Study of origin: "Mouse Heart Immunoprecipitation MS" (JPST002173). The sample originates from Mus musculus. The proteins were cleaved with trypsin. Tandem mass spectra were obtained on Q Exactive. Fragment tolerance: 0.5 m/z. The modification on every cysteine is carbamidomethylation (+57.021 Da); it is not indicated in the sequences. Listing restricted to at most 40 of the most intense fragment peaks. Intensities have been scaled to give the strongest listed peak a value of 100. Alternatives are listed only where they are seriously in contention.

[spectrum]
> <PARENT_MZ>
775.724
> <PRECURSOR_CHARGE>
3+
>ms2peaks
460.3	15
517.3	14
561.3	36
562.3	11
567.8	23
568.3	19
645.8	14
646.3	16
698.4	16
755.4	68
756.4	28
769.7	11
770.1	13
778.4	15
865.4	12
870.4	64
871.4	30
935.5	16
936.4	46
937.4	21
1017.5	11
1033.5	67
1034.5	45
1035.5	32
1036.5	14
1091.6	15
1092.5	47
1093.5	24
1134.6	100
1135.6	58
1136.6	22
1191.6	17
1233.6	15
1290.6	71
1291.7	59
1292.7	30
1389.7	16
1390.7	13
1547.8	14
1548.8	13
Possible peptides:
* IFYSITGPGADSPPEGVFTIEK (confidence 45%)
Labelled peaks: {"parent-H2O^3+": 770.1, "b9": 936.4, "b9 iso1": 937.4, "y20^2+": 1033.5, "b12-H2O": 1191.6, "y13": 1389.7, "y13 iso1": 1390.7}